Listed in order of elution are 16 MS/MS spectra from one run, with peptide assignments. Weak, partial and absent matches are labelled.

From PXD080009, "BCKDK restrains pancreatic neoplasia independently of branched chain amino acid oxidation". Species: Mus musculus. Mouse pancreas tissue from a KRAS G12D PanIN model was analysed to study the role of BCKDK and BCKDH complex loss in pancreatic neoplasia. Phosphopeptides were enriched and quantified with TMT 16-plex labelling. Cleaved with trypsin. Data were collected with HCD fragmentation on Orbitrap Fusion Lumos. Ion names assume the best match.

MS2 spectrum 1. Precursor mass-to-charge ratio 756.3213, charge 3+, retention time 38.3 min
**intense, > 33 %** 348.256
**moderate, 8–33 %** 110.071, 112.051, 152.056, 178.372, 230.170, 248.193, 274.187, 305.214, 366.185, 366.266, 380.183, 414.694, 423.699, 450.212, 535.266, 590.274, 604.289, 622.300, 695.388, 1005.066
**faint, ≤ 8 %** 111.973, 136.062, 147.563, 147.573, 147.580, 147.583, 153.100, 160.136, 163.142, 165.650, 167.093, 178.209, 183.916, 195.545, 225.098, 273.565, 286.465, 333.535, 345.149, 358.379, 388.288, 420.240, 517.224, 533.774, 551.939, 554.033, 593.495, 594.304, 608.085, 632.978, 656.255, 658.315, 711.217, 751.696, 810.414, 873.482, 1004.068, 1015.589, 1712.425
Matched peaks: Imm-H = 110.071; tag ion = 305.214; b4(2+) = 380.183; b5-H3PO4(2+) = 414.694; b1 = 420.240; b6-H3PO4(2+) = 450.212; b2 = 535.266; a3 = 594.304; b3-H2O = 604.289; b3 = 622.300; y3 = 695.388; y4 = 810.414
Ranked matches:
#1 (tmtpro)-DDSHS(ph)AEDSEDEK(tmtpro)D (85%)
#2 (tmtpro)-DDSHSAEDS(ph)EDEK(tmtpro)D (10%)
These differ only in where the modification sits.
Elemental formula: C75[13C]14H138N19[15N]4O43P | Share of listed intensity explained: 24% | Protein match: Nuclear ubiquitous casein and cyclin-dependent kinase substrate 1 (Nucks1, Q80XU3)

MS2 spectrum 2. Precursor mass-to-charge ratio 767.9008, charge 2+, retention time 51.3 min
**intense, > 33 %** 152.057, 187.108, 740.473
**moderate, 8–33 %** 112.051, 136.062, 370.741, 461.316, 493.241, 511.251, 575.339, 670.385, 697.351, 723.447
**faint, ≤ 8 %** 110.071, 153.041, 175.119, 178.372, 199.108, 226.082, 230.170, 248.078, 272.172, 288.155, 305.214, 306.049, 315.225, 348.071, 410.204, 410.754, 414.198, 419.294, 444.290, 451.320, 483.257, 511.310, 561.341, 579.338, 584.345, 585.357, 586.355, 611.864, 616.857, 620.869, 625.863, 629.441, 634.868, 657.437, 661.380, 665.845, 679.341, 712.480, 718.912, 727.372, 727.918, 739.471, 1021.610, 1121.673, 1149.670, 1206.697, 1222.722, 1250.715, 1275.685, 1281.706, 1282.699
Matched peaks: y2 = 187.108; y3 = 288.155; tag ion = 305.214; internal PPSQ = 410.204; internal PSQT = 414.198; b1 = 461.316; internal PPSQT = 511.251; b7-H3PO4(2+) = 511.310; b8-H3PO4(2+) = 575.339; b9-H3PO4(2+) = 625.863; a3 = 629.441; b3 = 657.437; b9-H2O(2+) = 665.845; y7-H2O = 679.341; y7 = 697.351; precursor-H3PO4(2+) = 718.912; b4-H3PO4 = 740.473; b7-H3PO4 = 1021.610; b8-H3PO4 = 1149.670; b9-H3PO4 = 1250.715
Ranked matches:
#1 (tmtpro)-RPVT(ph)PPSQTPA (99%)
Elemental formula: C58[13C]7H109N16[15N]2O22P | Share of listed intensity explained: 44% | Protein match: U5 small nuclear ribonucleoprotein TSSC4 (Tssc4, Q9JHE7)

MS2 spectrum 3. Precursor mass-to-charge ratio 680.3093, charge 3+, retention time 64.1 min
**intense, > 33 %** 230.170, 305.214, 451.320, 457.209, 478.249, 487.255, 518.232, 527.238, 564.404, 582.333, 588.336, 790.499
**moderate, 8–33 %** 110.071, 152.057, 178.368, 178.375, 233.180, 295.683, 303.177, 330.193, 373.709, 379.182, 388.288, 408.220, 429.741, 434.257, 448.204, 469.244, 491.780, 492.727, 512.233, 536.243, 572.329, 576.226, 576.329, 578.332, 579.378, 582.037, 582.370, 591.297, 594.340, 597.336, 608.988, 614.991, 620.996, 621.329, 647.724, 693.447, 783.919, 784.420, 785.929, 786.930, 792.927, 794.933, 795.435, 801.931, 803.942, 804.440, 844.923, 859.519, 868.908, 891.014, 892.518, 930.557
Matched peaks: b2(2+) = 295.683; tag ion = 305.214; b3-H3PO4(2+) = 330.193; b4-H3PO4(2+) = 373.709; b3(2+) = 379.182; b1 = 434.257; y1 = 451.320; b5-H3PO4(2+) = 457.209; b6-H3PO4(2+) = 492.727; y2 = 564.404; b7-H3PO4(2+) = 576.226; y3 = 693.447; y4 = 790.499; y5-H3PO4 = 859.519; y6-H3PO4 = 930.557
Ranked matches:
#1 (tmtpro)-ERS(ph)SS(ph)AS(ph)PELK(tmtpro) (95%)
Elemental formula: C64[13C]14H136N17[15N]4O35P3 | Share of listed intensity explained: 33% | Protein match: Serine/arginine repetitive matrix protein 2 (Srrm2, Q8BTI8)

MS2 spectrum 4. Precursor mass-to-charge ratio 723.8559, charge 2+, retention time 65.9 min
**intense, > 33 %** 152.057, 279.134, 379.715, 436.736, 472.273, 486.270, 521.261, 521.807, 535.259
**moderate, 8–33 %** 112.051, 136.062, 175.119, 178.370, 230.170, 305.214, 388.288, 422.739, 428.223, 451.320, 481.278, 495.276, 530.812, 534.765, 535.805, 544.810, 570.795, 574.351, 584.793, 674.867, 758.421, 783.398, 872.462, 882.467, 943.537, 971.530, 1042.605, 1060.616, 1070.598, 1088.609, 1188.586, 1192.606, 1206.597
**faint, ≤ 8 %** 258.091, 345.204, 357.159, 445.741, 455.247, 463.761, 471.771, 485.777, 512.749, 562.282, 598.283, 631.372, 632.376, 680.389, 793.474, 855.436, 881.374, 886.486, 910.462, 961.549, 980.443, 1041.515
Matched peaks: y2 = 279.134; tag ion = 305.214; b4-H3PO4(2+) = 379.715; b5-H3PO4(2+) = 436.736; b6-H3PO4(2+) = 486.270; b6(2+) = 535.259; b7-H3PO4(2+) = 535.805; b7(2+) = 584.793; precursor-H3PO4(2+) = 674.867; b4-H3PO4 = 758.421; b5-H3PO4 = 872.462; b6-H3PO4 = 971.530; b7-H3PO4 = 1070.598
Ranked matches:
#1 (tmtpro)-NRNS(ph)NVVPY (99%)
Elemental formula: C53[13C]7H97N16[15N]2O21P | Share of listed intensity explained: 32%

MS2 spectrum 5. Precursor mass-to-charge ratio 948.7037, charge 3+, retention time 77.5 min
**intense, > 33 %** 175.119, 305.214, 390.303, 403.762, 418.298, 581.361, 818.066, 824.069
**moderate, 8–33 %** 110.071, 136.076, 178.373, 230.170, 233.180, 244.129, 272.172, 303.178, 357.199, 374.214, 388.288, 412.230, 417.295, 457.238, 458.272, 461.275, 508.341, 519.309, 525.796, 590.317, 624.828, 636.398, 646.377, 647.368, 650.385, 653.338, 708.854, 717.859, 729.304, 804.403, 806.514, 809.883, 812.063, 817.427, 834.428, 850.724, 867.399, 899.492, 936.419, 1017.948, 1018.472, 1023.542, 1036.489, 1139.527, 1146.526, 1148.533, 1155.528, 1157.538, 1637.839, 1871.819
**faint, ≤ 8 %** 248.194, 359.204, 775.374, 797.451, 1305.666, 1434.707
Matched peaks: Imm-Y = 136.076; y1 = 175.119; y2 = 303.178; tag ion = 305.214; y3 = 374.214; a1 = 390.303; y4(2+) = 403.762; b1 = 418.298; y5(2+) = 461.275; y6(2+) = 525.796; b2 = 581.361; y7(2+) = 590.317; y8-H3PO4(2+) = 624.828; b3-H3PO4 = 650.385; y9-H3PO4(2+) = 653.338; y10-H3PO4(2+) = 717.859; y11-H3PO4(2+) = 775.374; y4 = 806.514; y9-H3PO4 = 1305.666; y10-H3PO4 = 1434.707
Ranked matches:
#1 (tmtpro)-IYS(ph)S(ph)DS(ph)DEGS(ph)EEDK(tmtpro)AQR (99%)
Elemental formula: C92[13C]14H172N24[15N]4O54P4 | Share of listed intensity explained: 41% | Protein match: RNA polymerase-associated protein LEO1 (Leo1, Q5XJE5)

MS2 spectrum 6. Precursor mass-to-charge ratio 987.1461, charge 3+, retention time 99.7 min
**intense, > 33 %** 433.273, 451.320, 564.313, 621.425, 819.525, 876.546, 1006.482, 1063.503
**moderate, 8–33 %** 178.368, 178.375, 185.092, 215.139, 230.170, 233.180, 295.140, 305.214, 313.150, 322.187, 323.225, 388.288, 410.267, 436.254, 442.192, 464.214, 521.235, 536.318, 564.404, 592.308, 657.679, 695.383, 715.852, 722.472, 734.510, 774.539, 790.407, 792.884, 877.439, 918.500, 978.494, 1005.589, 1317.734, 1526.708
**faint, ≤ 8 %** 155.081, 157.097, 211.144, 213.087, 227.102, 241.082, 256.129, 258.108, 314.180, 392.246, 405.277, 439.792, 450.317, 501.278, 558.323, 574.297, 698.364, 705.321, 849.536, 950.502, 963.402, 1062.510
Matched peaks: internal GP = 155.081; internal PS-CO = 157.097; internal PS = 185.092; internal DP = 213.087; internal PE = 227.102; internal GPT = 256.129; internal QE = 258.108; internal PSQ-H2O = 295.140; tag ion = 305.214; internal PSQ = 313.150; a1 = 405.277; y5(2+) = 410.267; b1 = 433.273; internal PSQE = 442.192; y1 = 451.320; a2 = 536.318; y8-H2O(2+) = 558.323; b2 = 564.313; y2 = 564.404; y3 = 621.425; y4 = 722.472; b4 = 790.407; y5 = 819.525; y6 = 876.546; b5 = 877.439; a6 = 978.494; y7 = 1005.589; b6 = 1006.482; b7 = 1063.503; y10 = 1317.734
Ranked matches:
#1 (tmtpro)-QMPESEGPSS(ph)LDPSQEGPTGLK(tmtpro) (50%)
#2 (tmtpro)-QMPESEGPS(ph)SLDPSQEGPTGLK(tmtpro) (45%)
These differ only in where the modification sits.
Protein match: Sequestosome-1 (Sqstm1, Q64337)

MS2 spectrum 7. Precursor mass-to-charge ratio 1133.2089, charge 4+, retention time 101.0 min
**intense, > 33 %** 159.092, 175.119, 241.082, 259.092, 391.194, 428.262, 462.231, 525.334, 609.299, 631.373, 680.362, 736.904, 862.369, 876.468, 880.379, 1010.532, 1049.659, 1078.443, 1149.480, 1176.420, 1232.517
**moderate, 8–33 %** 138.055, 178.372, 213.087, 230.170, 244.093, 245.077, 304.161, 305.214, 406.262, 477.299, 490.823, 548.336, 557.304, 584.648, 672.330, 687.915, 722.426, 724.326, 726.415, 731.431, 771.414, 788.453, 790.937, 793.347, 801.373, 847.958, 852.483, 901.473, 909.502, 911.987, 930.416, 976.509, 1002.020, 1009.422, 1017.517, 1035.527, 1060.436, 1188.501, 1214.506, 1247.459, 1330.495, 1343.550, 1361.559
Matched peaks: Imm-W = 159.092; y1 = 175.119; internal PD = 213.087; internal EE-H2O = 241.082; internal DQ = 244.093; internal EE = 259.092; y2 = 304.161; tag ion = 305.214; y3 = 391.194; b1 = 406.262; y4 = 462.231; b2 = 477.299; b4(2+) = 490.823; b5-H3PO4(2+) = 525.334; b3 = 548.336; y5 = 609.299; b7-H3PO4(2+) = 631.373; b7(2+) = 680.362; b8-H3PO4(2+) = 687.915; y6 = 724.326; b9-H3PO4(2+) = 731.431; b8(2+) = 736.904; b9-H2O(2+) = 771.414; b10-H3PO4(2+) = 788.453; y7-H3PO4 = 793.347; b11-H3PO4(2+) = 852.483; y8-H3PO4 = 880.379; b11(2+) = 901.473; b12-H3PO4(2+) = 909.502; y9-H3PO4 = 1009.422; b14-H3PO4(2+) = 1010.532; b5-H3PO4 = 1049.659; y10-H3PO4 = 1176.420; y11-H3PO4 = 1247.459
Ranked matches:
#1 (tmtpro)-TAAK(tmtpro)S(ph)PDLSNQNSDQANEEWET(ph)AS(ph)ESS(ph)DFASER (85%)
#2 (tmtpro)-TAAK(tmtpro)S(ph)PDLSNQNSDQANEEWET(ph)AS(ph)ES(ph)SDFASER (5%)
#3 (tmtpro)-TAAK(tmtpro)S(ph)PDLSNQNS(ph)DQANEEWETAS(ph)ESS(ph)DFASER (5%)
These differ only in where the modification sits.
Elemental formula: C162[13C]14H275N45[15N]4O82P4 | Share of listed intensity explained: 62% | Protein match: Protein PRRC2A (Prrc2a, Q7TSC1)

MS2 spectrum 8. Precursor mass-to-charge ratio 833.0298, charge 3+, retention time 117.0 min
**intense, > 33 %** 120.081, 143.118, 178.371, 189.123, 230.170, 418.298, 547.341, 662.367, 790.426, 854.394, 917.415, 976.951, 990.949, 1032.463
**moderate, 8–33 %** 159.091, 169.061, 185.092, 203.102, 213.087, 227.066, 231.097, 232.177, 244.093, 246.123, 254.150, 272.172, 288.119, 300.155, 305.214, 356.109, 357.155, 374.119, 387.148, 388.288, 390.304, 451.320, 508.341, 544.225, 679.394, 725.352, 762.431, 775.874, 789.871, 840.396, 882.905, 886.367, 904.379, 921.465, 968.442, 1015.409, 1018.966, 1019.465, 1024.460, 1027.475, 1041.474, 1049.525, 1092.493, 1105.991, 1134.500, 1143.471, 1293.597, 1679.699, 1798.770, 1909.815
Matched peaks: Imm-F = 120.081; y2 = 189.123; internal TE-CO = 203.102; internal TE-H2O = 213.087; internal TE = 231.097; internal DQ = 244.093; internal TEG = 288.119; y3-H2O = 300.155; tag ion = 305.214; a1 = 390.304; b1 = 418.298; b2 = 547.341; b3 = 662.367; b9(2+) = 725.352; a4 = 762.431; b10(2+) = 789.871; b4 = 790.426; b11(2+) = 854.394; b12(2+) = 882.905; b13-H3PO4(2+) = 917.415; b5 = 921.465; b14-H3PO4(2+) = 990.949; b15-H3PO4(2+) = 1041.474; b6 = 1049.525; b16-H3PO4(2+) = 1105.991; b17-H3PO4(2+) = 1134.500; b8 = 1293.597
Ranked matches:
#1 (tmtpro)-LEDQMQEDREEGS(ph)FTEGL (99%)
Elemental formula: C94[13C]7H159N24[15N]2O43PS | Share of listed intensity explained: 59% | Protein match: Caveolae-associated protein 2 (Cavin2, Q63918)

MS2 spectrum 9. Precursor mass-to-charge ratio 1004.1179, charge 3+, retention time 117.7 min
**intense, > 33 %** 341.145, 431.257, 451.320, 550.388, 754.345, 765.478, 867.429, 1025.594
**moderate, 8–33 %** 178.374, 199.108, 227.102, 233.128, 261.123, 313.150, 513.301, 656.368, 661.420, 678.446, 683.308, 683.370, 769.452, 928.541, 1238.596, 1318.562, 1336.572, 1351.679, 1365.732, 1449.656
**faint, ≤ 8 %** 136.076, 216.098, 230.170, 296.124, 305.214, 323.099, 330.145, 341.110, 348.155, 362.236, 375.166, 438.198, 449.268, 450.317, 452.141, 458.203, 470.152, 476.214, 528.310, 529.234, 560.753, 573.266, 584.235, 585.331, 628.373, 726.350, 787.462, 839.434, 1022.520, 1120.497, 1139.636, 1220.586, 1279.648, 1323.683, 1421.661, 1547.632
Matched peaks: Imm-Y = 136.076; internal PE-CO = 199.108; internal SQ = 216.098; internal PE = 227.102; internal PY-CO = 233.128; internal PY = 261.123; tag ion = 305.214; internal PYS-H2O = 330.145; internal PEN = 341.145; internal PYS = 348.155; b1 = 362.236; internal NPY = 375.166; b2-H3PO4 = 431.257; internal PENP = 438.198; y1 = 451.320; internal PYSQ = 476.214; y6(2+) = 513.301; b3-H3PO4 = 528.310; b2 = 529.234; y2 = 550.388; b4-H3PO4 = 585.331; b5-H3PO4 = 656.368; y3-NH3 = 661.420; y3 = 678.446; b4 = 683.308; y9(2+) = 683.370; a5 = 726.350; b5 = 754.345; y4 = 765.478; b6-H3PO4 = 769.452; a6 = 839.434; b6 = 867.429; y5 = 928.541; y6 = 1025.594; y16-NH3(2+) = 1120.497; y7 = 1139.636; y9 = 1365.732; b12-H3PO4 = 1547.632
Ranked matches:
#1 (tmtpro)-GS(ph)PGALSS(ph)DS(ph)ELPENPYSQVK(tmtpro) (50%)
#2 (tmtpro)-GS(ph)PGALS(ph)SDS(ph)ELPENPYSQVK(tmtpro) (25%)
#3 (tmtpro)-GS(ph)PGALS(ph)S(ph)DSELPENPYSQVK(tmtpro) (20%)
These differ only in where the modification sits.
Protein match: Cingulin (Cgn, P59242)

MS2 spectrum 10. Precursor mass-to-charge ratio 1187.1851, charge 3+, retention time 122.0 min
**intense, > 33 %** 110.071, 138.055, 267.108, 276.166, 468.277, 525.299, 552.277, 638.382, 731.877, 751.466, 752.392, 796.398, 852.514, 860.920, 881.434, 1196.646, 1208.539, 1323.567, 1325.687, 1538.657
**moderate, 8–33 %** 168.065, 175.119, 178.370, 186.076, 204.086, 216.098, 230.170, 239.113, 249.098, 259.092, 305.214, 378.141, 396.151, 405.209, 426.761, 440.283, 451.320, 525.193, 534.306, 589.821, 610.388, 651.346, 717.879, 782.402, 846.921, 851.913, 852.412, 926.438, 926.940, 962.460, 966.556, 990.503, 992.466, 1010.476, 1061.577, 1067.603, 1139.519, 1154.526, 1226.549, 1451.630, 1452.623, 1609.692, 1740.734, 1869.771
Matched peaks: Imm-H = 110.071; y1 = 175.119; internal TN = 216.098; internal EH-CO = 239.113; internal EH-H2O = 249.098; internal EE = 259.092; internal EH = 267.108; y2 = 276.166; tag ion = 305.214; internal EEH-H2O = 378.141; internal EEH = 396.151; y3 = 405.209; a1 = 440.283; b1 = 468.277; internal EEHE = 525.193; b2 = 525.299; y4 = 552.277; a3 = 610.388; b3 = 638.382; y5 = 651.346; b10(2+) = 731.877; b4 = 751.466; y6 = 752.392; b11(2+) = 796.398; b12-H2O(2+) = 851.913; b12-NH3(2+) = 852.412; b5 = 852.514; b12(2+) = 860.920; y7 = 881.434; b13(2+) = 926.438; b13(2+) isotope = 926.940; b6 = 966.556; y8-H2O = 992.466; y8 = 1010.476; b7 = 1067.603; y9 = 1139.519; b8 = 1196.646; y10-H3PO4 = 1208.539; y11-H3PO4 = 1323.567; b9 = 1325.687; y12-H3PO4 = 1451.630; y12-H3PO4 isotope = 1452.623; y13-H3PO4 = 1538.657; y14-H3PO4 = 1609.692; y15-H3PO4 = 1740.734; y16-H3PO4 = 1869.771
Ranked matches:
#1 (tmtpro)-YGLLTNTEEHEEMASQDS(ph)EEETVFETR via the M+1 peak (95%)
Elemental formula: C140[13C]7H226N35[15N]2O61PS | Share of listed intensity explained: 82% | Protein match: Protein FAM174C (Fam174c, Q9DAZ5)

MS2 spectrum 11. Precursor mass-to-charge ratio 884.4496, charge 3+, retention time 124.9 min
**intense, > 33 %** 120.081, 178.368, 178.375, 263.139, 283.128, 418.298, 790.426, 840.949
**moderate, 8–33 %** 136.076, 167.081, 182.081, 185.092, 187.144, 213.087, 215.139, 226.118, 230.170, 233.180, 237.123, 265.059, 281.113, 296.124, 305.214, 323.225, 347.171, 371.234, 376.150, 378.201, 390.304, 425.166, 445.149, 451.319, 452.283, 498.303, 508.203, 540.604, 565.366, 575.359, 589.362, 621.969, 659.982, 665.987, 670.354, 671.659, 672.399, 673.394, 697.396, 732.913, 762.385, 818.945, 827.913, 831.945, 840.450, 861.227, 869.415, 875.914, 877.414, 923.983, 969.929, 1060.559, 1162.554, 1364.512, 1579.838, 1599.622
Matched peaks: Imm-Y = 136.076; y1 = 182.081; y2 = 283.128; tag ion = 305.214; y3-H2O = 378.201; a1 = 390.304; b1 = 418.298; b5(2+) = 575.359; b7(2+) = 697.396; b8(2+) = 732.913; b9(2+) = 790.426; b10-H2O(2+) = 831.945; b10(2+) = 840.949; b12-H3PO4(2+) = 923.983; b9 = 1579.838
Ranked matches:
#1 (tmtpro)-IPSK(tmtpro)DEDADTPS(ph)PTLLTY (80%)
#2 (tmtpro)-IPSK(tmtpro)DEDADT(ph)PSPTLLTY (15%)
These differ only in where the modification sits.
Protein match: Ladinin-1 (Lad1, P57016)

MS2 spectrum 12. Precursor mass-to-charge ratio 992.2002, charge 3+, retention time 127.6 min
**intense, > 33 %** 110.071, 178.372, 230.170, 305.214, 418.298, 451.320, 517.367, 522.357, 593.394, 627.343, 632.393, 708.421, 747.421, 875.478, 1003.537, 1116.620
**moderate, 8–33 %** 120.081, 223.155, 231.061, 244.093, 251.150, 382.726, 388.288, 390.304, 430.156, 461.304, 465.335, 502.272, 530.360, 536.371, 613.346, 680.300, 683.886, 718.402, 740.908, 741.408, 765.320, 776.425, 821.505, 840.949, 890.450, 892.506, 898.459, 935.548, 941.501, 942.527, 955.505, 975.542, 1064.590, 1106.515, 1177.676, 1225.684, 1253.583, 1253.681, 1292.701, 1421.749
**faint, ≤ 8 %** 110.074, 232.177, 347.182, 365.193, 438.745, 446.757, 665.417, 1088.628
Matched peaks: Imm-H = 110.071; internal LH-CO = 223.155; internal DD = 231.061; internal DQ = 244.093; internal LH = 251.150; tag ion = 305.214; internal HLN = 365.193; a1 = 390.304; b1 = 418.298; internal NAED = 430.156; y1 = 451.320; b2 = 517.367; y2 = 522.357; y3 = 593.394; b8(2+) = 627.343; b3 = 632.393; b9(2+) = 683.886; y4 = 708.421; b10(2+) = 740.908; b10(2+) isotope = 741.408; b4 = 747.421; b11(2+) = 776.425; y5 = 821.505; b12(2+) = 840.949; b5 = 875.478; b13(2+) = 898.459; y6 = 935.548; a6 = 975.542; b6 = 1003.537; y7 = 1064.590; a7 = 1088.628; b7 = 1116.620; y8 = 1177.676; a8 = 1225.684; b8 = 1253.681; y9 = 1292.701; y10 = 1421.749
Ranked matches:
#1 (tmtpro)-LVDDQQLHLNAEDIENLDAAK(tmtpro) via the M+2 peak (99%)
Elemental formula: C116[13C]14H212N30[15N]4O44 | Share of listed intensity explained: 76% | Protein match: Endoplasmic reticulum resident protein 27 (Erp27, Q9D8U3)

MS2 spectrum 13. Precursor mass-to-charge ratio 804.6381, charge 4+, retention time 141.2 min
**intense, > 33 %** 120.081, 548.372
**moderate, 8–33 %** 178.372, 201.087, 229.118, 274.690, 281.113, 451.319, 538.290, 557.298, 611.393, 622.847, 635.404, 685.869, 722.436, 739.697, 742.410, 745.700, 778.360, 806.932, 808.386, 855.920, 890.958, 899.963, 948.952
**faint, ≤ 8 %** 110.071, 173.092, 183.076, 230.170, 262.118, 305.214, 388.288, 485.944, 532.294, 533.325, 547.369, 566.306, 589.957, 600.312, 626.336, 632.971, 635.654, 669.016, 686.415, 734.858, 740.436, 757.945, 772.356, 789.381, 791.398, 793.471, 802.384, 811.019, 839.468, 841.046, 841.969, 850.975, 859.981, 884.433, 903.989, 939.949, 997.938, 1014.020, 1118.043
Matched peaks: y2(2+) = 274.690; tag ion = 305.214; y1 = 451.319; y2 = 548.372; b5-H3PO4(2+) = 566.306; b6-H3PO4(2+) = 622.847; y3 = 635.404; y4 = 722.436; b8-H3PO4(2+) = 734.858; b9-H3PO4(2+) = 791.398; y5 = 793.471; b10-H3PO4(2+) = 855.920; b11-H3PO4(2+) = 884.433; b12-H3PO4(2+) = 948.952; b12(2+) = 997.938
Ranked matches:
#1 (tmtpro)-SS(ph)K(tmtpro)AS(ph)LGS(ph)LEGEVEAEASSPK(tmtpro) (40%)
#2 (tmtpro)-S(ph)S(ph)K(tmtpro)ASLGS(ph)LEGEVEAEASSPK(tmtpro) (30%)
#3 (tmtpro)-S(ph)SK(tmtpro)AS(ph)LGS(ph)LEGEVEAEASSPK(tmtpro) (25%)
These differ only in where the modification sits.
Protein match: AHNAK nucleoprotein (Ahnak, E9Q616)

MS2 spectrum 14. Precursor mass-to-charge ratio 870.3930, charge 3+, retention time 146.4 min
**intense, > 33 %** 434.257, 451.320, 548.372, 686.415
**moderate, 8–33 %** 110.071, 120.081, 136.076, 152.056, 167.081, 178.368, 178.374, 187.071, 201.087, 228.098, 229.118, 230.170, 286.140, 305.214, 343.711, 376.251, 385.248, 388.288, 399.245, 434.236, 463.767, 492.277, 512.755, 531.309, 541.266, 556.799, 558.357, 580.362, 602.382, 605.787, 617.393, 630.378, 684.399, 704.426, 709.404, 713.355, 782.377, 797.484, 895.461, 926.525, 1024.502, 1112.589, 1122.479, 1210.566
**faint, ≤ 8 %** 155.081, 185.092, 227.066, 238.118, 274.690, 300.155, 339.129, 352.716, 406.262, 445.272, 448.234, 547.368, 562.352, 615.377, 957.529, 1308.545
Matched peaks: y2(2+) = 274.690; internal GEV = 286.140; internal LEG = 300.155; tag ion = 305.214; y4-H3PO4(2+) = 352.716; b1 = 376.251; b2-H3PO4 = 445.272; y1 = 451.320; y2 = 548.372; b3-H3PO4 = 558.357; b4-H3PO4 = 615.377; y3-H3PO4 = 617.393; y4-H3PO4 = 704.426; b4 = 713.355; b5-H3PO4 = 782.377; b6-H3PO4 = 895.461; b7-H3PO4 = 1024.502; b7 = 1122.479; b9-H3PO4 = 1210.566; b9 = 1308.545
Ranked matches:
#1 (tmtpro)-AS(ph)LGS(ph)LEGEVEAEASS(ph)PK(tmtpro) (95%)
Elemental formula: C89[13C]14H174N21[15N]4O46P3 | Share of listed intensity explained: 38% | Protein match: AHNAK nucleoprotein (Ahnak, E9Q616)

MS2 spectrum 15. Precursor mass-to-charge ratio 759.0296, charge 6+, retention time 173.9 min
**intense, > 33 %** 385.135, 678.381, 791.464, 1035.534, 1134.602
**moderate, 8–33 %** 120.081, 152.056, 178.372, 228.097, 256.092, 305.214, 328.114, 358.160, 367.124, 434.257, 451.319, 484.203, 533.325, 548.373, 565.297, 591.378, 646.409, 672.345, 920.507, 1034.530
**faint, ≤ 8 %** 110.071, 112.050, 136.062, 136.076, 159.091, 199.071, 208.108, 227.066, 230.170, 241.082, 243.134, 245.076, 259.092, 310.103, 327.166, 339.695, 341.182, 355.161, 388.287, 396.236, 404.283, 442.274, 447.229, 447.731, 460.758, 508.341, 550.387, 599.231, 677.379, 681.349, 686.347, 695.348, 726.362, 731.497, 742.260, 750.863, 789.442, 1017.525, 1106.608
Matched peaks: Imm-H = 110.071; Imm-F = 120.081; Imm-Y = 136.076; tag ion = 305.214; b1 = 434.257; y1 = 451.319; y2 = 508.341; b2 = 565.297; b3 = 678.381; b4 = 791.464; y12(2+) = 920.507; y6 = 1034.530; y6 isotope = 1035.534
Ranked matches:
#1 (tmtpro)-EMLLHAFEGY(ph)N(deam)VC(cam)IFAY(ph)GQTGAGK(tmtpro)SYTMMGK(tmtpro) via the M+1 peak (55%)
#2 (tmtpro)-EMLLHAFEGY(ph)NVC(cam)IFAY(ph)GQTGAGK(tmtpro)SYTMMGK(tmtpro) via the M+2 peak (15%)
#3 (tmtpro)-EMLLHAFEGY(ph)NVC(cam)IFAY(ph)GQ(deam)TGAGK(tmtpro)SYTMMGK(tmtpro) via the M+1 peak (15%)
Deamidation and a 13C precursor both add about 1 Da.

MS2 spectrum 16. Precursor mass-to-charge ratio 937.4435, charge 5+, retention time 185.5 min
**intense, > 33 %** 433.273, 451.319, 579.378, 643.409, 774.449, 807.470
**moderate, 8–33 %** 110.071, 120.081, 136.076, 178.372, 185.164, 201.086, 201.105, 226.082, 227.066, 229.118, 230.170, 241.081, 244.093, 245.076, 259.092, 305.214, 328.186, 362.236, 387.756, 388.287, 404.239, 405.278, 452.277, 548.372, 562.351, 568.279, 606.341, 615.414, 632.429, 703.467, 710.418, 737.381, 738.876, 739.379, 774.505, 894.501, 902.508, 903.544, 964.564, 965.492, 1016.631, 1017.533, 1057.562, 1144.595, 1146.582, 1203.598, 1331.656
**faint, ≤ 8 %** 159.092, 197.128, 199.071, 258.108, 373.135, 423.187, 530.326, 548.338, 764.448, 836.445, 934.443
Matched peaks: Imm-Y = 136.076; internal DE-H2O = 227.066; internal LD = 229.118; internal EE-H2O = 241.081; internal QD = 244.093; internal DE = 245.076; internal QE = 258.108; internal EE = 259.092; tag ion = 305.214; internal LDV = 328.186; b1 = 362.236; internal QDE = 373.135; y4(2+) = 404.239; a2 = 405.278; b2 = 433.273; y1 = 451.319; b3 = 530.326; y2-NH3 = 562.351; y2 = 579.378; a4 = 615.414; b4 = 643.409; y3 = 710.418; b5 = 774.449; y4 = 807.470; y5 = 894.501; b6 = 902.508; b7 = 1017.533; y6 = 1057.562; y7 = 1144.595; b8 = 1146.582; b9 = 1203.598; b10 = 1331.656
Ranked matches:
#1 (tmtpro)-GAPLMQDEGQES(ph)LEEELDVLVLDDEGN(deam)QVSYSPMQK(tmtpro) via the M+1 peak (65%)
#2 (tmtpro)-GAPLMQDEGQES(ph)LEEELDVLVLDDEGNQ(deam)VSYSPMQK(tmtpro) via the M+1 peak (15%)
Protein match: Catenin delta 1 (Ctnnd1, E9Q8Z8)